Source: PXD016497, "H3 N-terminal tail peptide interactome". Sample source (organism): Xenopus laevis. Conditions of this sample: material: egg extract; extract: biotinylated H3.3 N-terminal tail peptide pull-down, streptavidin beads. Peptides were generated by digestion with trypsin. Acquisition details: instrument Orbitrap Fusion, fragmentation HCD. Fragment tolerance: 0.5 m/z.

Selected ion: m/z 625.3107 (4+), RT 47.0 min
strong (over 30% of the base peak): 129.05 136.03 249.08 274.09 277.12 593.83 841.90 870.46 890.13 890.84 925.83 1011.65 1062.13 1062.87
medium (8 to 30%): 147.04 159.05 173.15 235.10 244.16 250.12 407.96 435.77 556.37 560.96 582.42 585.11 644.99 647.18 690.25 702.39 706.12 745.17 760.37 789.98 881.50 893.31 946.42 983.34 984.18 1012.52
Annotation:
- y1-H2O, 129.05
- Imm-Y, 136.03
- y1, 147.04
- Imm-W, 159.05
- a2, 249.08
- b2, 277.12
- y14 3+, 593.83
- y5, 647.18
- y6, 760.37
- y13 2+, 841.90
- y14 2+, 890.13
- y15 2+, 925.83
- y7, 946.42
- y16 2+ or b17 2+, 983.34
- y17 2+, 1011.65
- y18 2+, 1062.13
Ranking:
1. LYVTGDAPNYDKSQWLNEKEK - 0.99
Chemical formula: C112H168N28O37
Calculated mass: 2497.2125 Da
Precursor error: +0.5 ppm
Share of listed intensity explained: 54%
Bonds covered: 10 of 20
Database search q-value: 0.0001
Order not fixed by the main ion series: L1-Y2, G5-D6, N9-Q14, N17-E20